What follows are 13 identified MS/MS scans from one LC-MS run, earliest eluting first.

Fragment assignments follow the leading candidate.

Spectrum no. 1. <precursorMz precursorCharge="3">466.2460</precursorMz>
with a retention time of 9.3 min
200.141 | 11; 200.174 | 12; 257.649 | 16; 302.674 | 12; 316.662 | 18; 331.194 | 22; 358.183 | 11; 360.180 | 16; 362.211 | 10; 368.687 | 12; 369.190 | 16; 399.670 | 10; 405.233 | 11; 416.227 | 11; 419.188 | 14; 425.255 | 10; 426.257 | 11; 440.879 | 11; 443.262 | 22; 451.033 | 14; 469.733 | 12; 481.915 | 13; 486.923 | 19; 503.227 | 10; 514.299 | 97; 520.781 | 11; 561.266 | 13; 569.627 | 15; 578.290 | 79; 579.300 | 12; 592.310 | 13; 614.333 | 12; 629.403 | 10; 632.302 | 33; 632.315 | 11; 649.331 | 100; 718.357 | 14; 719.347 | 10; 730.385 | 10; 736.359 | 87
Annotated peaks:
| m/z | ion |
|---|---|
| 578.29 | y5 |
| 649.33 | y6 +A |
| 736.36 | y7 +S |
| 368.69 | y7(2+) |
| 443.26 | b5 |
| 514.30 | b6 +A |
| 561.27 | y5-NH3 |
| 632.30 | y6-NH3 |
| 425.26 | b5-H2O |
| 730.39 | b8-H2O |
| 200.14 | internal AK |
| 416.23 | internal SATR |
Peptide candidates:
1. GSAKVAFSATRSTN (confidence 90%)

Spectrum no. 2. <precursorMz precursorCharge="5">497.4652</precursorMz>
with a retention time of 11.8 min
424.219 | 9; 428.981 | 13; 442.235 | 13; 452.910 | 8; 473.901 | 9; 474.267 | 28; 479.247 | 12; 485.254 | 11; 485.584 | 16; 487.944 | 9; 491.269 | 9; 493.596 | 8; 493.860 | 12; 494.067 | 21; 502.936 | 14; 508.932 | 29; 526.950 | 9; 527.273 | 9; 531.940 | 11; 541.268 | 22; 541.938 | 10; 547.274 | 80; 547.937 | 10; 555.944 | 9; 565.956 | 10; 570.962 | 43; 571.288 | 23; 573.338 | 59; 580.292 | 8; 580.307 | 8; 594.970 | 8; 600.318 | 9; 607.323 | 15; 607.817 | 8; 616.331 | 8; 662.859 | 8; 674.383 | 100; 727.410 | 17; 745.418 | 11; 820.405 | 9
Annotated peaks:
| m/z | ion |
|---|---|
| 474.27 | y4 |
| 573.34 | y5 +V |
| 674.38 | y6 +T |
| 745.42 | y7 +A |
| 580.31 | y11(2+) |
| 571.29 | b4 |
| 662.86 | b11(2+) |
| 442.24 | b11(3+) |
| 485.25 | b12(3+) +E |
| 508.93 | b13(3+) +A |
| 820.41 | b14(2+) +D |
| 547.27 | b14(3+) |
| 580.29 | b15(3+) +V |
| 727.41 | y7-H2O |
| 493.86 | precursor-H2O(5+) |
| 494.07 | precursor-NH3(5+) |
| 485.58 | b12(3+) isotope |
Peptide candidates:
1. EERRPSPKESKEADVATVRLGE (confidence 90%)

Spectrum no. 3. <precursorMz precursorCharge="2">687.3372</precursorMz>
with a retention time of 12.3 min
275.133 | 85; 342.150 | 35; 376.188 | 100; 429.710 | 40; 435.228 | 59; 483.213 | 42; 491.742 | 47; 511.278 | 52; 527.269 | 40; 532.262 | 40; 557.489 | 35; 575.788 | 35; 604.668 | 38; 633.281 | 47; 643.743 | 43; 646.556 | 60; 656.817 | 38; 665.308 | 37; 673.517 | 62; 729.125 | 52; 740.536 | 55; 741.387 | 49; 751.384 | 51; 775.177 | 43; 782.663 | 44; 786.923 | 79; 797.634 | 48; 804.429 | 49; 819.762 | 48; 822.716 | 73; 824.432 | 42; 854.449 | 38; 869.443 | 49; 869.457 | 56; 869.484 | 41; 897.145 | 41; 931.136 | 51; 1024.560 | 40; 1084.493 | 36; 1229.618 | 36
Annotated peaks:
| m/z | ion |
|---|---|
| 275.13 | y2 +QQ |
| 376.19 | y3 +T |
| 633.28 | y5 +QE |
| 741.39 | b7 |
| 869.44 | b8 +Q |
| 435.23 | b8(2+) |
Peptide candidates:
1. DLGGRELQETQQ (confidence 90%)

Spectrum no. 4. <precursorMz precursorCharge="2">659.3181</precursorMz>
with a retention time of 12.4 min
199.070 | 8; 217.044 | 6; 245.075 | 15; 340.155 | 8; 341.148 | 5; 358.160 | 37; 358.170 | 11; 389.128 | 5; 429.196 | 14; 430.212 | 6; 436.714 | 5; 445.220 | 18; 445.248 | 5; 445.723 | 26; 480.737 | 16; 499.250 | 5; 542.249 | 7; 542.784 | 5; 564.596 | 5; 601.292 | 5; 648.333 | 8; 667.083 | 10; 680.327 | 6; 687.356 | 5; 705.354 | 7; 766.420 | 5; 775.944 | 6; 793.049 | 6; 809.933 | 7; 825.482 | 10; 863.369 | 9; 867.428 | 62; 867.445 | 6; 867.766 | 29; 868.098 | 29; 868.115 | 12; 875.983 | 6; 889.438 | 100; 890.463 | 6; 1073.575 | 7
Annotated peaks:
| m/z | ion |
|---|---|
| 648.33 | y6 |
| 705.35 | y7 +G |
| 889.44 | y9 +PS |
| 445.22 | y9(2+) |
| 480.74 | y10(2+) +A |
| 1073.58 | y11 +L |
| 245.08 | b2 +DE |
| 358.16 | b3 +L |
| 429.20 | b4 +A |
| 436.71 | y9-NH3(2+) |
| 340.16 | b3-H2O |
| 499.25 | internal PSGTGV |
Peptide candidates:
1. DELAPSGTGVSRE (confidence 90%)

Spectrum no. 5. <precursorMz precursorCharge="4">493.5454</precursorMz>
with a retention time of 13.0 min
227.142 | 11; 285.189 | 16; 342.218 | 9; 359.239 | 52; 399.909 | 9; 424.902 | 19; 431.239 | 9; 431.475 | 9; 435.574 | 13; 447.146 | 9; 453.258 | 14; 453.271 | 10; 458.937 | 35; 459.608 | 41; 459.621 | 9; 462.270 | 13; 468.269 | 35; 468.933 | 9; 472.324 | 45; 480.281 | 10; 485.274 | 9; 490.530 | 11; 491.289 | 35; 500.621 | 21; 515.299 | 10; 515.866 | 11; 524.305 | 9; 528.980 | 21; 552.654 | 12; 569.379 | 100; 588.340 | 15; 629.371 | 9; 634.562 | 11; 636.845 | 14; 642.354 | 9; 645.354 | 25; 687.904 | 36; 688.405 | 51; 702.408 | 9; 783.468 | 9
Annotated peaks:
| m/z | ion |
|---|---|
| 359.24 | y3 +ALR |
| 472.32 | y4 +L |
| 569.38 | y5 +P |
| 285.19 | y5(2+) |
| 588.34 | b9(2+) |
| 645.35 | b10(2+) +N |
| 468.27 | b11(3+) +L |
| 500.62 | b12(3+) +P |
| 342.22 | y3-NH3 |
| 453.26 | b4-H2O |
| 636.85 | b10-NH3(2+) |
Peptide candidates:
1. SINRYERKKNLPLALR (confidence 90%)

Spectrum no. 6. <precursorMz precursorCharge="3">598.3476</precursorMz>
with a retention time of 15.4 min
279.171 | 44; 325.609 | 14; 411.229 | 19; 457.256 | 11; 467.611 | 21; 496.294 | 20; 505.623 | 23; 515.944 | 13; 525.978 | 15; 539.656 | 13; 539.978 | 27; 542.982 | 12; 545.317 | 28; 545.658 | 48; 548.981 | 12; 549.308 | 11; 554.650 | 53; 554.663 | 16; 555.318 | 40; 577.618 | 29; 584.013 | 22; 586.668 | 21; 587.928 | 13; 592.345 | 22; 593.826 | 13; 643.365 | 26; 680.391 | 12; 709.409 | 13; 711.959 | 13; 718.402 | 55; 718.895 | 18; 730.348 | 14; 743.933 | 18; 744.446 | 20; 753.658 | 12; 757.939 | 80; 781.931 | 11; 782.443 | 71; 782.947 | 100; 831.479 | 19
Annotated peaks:
| m/z | ion |
|---|---|
| 279.17 | y2 +FL |
| 718.40 | y13(2+) |
| 782.44 | y14(2+) +K |
| 757.94 | b14(2+) |
| 831.48 | b15(2+) +F |
| 592.35 | precursor-H2O(3+) |
| 782.95 | y14(2+) isotope |
Peptide candidates:
1. TKKSSETLRKAGQVFL (confidence 90%)

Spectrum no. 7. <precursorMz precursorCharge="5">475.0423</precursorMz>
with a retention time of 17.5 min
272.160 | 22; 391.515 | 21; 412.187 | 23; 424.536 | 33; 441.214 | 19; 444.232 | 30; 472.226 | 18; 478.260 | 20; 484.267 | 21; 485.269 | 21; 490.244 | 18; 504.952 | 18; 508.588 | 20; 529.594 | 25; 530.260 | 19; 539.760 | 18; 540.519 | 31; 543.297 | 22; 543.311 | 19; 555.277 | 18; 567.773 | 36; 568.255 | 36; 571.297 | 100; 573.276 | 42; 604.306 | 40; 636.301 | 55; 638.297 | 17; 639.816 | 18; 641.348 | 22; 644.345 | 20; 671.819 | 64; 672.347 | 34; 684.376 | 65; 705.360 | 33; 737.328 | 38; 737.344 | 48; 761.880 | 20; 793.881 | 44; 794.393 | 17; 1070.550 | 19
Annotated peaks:
| m/z | ion |
|---|---|
| 412.19 | y3 +FM[+15.9949]V |
| 705.36 | y5 +HR |
| 567.77 | y9(2+) |
| 636.30 | y10(2+) +H |
| 424.54 | y10(3+) |
| 671.82 | y11(2+) +A |
| 737.34 | y12(2+) +M |
| 793.88 | y13(2+) +L |
| 529.59 | y13(3+) |
| 573.28 | b5 |
| 672.35 | b6 +V |
| 641.35 | y5-CH4SO |
| 604.31 | y10-CH4SO(2+) |
| 761.88 | y13-CH4SO(2+) |
| 441.21 | b4-H2O |
| 644.35 | a6 |
| 472.23 | internal SNRN |
| 484.27 | internal NRNV |
Peptide candidates:
1. TSNRNVILMAHDGKEHRFM[+15.9949]V (confidence 90%)

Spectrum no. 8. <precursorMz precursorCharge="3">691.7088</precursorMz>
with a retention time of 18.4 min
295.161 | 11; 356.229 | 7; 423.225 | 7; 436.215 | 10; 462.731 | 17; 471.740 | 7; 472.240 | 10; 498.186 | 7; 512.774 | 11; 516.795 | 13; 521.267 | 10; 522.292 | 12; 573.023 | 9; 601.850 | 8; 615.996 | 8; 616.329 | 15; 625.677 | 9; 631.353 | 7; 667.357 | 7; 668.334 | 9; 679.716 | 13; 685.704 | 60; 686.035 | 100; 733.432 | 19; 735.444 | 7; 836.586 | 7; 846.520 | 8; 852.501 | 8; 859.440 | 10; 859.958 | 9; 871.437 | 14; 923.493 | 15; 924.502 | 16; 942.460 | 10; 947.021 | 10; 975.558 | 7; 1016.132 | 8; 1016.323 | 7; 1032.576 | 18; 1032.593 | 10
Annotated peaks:
| m/z | ion |
|---|---|
| 295.16 | y2 +LY |
| 733.43 | y6 |
| 846.52 | y7 +L |
| 975.56 | y8 +E |
| 1032.58 | y9 +G |
| 516.80 | y9(2+) |
| 601.85 | y11(2+) +AV |
| 859.44 | y17(2+) |
| 923.49 | y18(2+) +K |
| 616.00 | y18(3+) |
| 356.23 | b3 +QVK |
| 871.44 | b9 |
| 436.22 | b9(2+) |
| 942.46 | b10 +A |
| 471.74 | b10(2+) |
| 521.27 | b11(2+) +V |
| 667.36 | b7-H2O |
| 668.33 | b7-NH3 |
| 462.73 | b10-H2O(2+) |
| 685.70 | precursor-H2O(3+) |
| 686.04 | precursor-NH3(3+) |
| 616.33 | y18(3+) isotope |
Peptide candidates:
1. QVKGGSQGEAVGELPRGKLY (confidence 90%)

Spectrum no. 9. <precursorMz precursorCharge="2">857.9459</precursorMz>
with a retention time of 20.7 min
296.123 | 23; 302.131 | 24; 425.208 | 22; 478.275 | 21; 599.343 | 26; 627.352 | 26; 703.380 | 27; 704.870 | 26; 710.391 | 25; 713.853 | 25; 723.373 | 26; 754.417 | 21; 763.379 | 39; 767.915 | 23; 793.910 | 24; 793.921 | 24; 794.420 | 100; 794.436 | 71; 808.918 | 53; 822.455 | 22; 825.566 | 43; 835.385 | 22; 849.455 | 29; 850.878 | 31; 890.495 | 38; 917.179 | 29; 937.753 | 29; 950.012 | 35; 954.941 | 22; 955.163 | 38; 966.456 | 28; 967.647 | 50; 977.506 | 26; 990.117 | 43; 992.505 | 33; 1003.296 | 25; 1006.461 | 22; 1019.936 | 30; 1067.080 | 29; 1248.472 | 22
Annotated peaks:
| m/z | ion |
|---|---|
| 296.12 | y2 +NY |
| 992.51 | y9 |
| 793.92 | y15(2+) |
| 425.21 | b5 |
| 723.37 | b8 +GQL |
| 822.46 | b9 +V |
| 710.39 | b15(2+) |
Peptide candidates:
1. GAPAQGQLVARPSSVNY (confidence 90%)

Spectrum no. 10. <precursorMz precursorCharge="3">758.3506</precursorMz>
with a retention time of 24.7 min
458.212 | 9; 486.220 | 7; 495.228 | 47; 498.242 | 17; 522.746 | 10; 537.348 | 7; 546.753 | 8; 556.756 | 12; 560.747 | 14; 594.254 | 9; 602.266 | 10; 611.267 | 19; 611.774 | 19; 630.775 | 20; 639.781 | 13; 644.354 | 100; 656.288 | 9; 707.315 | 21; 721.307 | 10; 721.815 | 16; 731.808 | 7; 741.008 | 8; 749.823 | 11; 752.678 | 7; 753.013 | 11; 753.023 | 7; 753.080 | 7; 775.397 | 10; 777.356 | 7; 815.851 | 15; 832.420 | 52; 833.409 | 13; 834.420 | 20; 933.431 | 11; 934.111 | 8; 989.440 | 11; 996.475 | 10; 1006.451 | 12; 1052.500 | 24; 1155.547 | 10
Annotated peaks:
| m/z | ion |
|---|---|
| 644.35 | y5 |
| 775.40 | y6 +M |
| 832.42 | y7 +G |
| 498.24 | y8(2+) +Y |
| 1052.50 | y9 +G |
| 989.44 | b11 |
| 495.23 | b11(2+) |
| 560.75 | b12(2+) +M |
| 611.27 | b13(2+) +T |
| 639.78 | b14(2+) +G |
| 721.31 | b15(2+) +Y |
| 749.82 | b16(2+) +G |
| 933.43 | y18-H2O(2+) |
| 486.22 | b11-H2O(2+) |
| 602.27 | b13-H2O(2+) |
| 630.78 | b14-H2O(2+) |
| 752.68 | precursor-NH3(3+) |
| 611.77 | b13(2+) isotope |
| 721.82 | b15(2+) isotope |
| 753.01 | precursor-NH3(3+) isotope |
Peptide candidates:
1. MGSNKGASQAGMTGYGMPRQIM (confidence 90%)

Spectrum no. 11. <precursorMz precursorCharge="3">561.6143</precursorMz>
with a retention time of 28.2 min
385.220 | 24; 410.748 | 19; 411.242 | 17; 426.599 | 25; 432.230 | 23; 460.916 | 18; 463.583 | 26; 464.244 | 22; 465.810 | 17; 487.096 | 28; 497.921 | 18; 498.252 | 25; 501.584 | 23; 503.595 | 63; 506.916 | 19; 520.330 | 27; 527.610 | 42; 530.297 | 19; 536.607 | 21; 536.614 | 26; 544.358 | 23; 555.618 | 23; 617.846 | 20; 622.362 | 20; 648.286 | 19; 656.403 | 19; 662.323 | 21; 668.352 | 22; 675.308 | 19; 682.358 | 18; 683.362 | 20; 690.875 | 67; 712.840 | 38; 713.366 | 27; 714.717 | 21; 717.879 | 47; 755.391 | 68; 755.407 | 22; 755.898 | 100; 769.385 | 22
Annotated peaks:
| m/z | ion |
|---|---|
| 544.36 | y5 |
| 690.88 | y11(2+) |
| 460.92 | y11(3+) |
| 755.39 | y12(2+) +E |
| 648.29 | b9(2+) |
| 682.36 | y11-NH3(2+) |
| 555.62 | precursor-H2O(3+) |
| 755.90 | y12(2+) isotope |
Peptide candidates:
1. [+42.0106]-MEFRQEEFRKLAG (confidence 90%)

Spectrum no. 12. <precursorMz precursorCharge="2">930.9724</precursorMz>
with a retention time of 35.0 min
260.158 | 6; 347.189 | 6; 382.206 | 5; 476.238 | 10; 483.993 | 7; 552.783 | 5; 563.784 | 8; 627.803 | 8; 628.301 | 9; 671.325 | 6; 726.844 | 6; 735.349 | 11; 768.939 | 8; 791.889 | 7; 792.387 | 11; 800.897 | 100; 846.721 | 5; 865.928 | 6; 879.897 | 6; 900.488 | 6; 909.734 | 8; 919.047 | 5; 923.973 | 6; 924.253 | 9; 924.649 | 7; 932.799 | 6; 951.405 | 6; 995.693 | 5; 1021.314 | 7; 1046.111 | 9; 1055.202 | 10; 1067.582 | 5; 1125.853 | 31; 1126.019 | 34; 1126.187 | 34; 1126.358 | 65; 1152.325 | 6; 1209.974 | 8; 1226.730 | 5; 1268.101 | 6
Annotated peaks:
| m/z | ion |
|---|---|
| 260.16 | y2 +QL |
| 347.19 | y3 +S |
| 476.24 | y4 +E |
| 800.90 | y14(2+) |
| 791.89 | y14-H2O(2+) |
| 792.39 | b14-H2O(2+) |
| 382.21 | internal PGLN |
Peptide candidates:
1. FIPGLNRSLEEEESQL (confidence 90%)

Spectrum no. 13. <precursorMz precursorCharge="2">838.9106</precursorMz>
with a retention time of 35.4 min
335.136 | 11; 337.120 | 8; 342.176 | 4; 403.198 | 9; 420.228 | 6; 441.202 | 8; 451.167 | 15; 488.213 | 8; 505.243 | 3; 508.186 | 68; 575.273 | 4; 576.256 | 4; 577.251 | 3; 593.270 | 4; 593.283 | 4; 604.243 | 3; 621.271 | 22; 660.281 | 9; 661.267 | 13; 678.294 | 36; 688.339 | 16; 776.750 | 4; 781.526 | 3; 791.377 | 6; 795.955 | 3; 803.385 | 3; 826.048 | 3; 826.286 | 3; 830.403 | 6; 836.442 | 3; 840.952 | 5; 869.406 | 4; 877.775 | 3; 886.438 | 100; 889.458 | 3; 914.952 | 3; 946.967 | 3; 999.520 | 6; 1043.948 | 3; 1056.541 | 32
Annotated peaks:
| m/z | ion |
|---|---|
| 688.34 | y7 |
| 886.44 | y9 +PT |
| 999.52 | y10 +L |
| 1056.54 | y11 +G |
| 337.12 | b2 +[+42.0106]-MY |
| 451.17 | b3 +N |
| 508.19 | b4 +G |
| 621.27 | b5 +I |
| 678.29 | b6 +G |
| 791.38 | b7 +L |
| 869.41 | y9-NH3 |
| 604.24 | b5-NH3 |
| 660.28 | b6-H2O |
| 661.27 | b6-NH3 |
| 830.40 | precursor-NH3(2+) |
| 335.14 | internal YNG |
| 342.18 | internal NGIG |
Peptide candidates:
1. [+42.0106]-MYNGIGLPTPRGSGTN (confidence 90%)

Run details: The sample is from Mus musculus. Conditions of this sample: material: hippocampus; extract: endogenous peptide extract. The peptides were analyzed without enzymatic digestion. Measurements were performed with timsTOF HT as the instrument.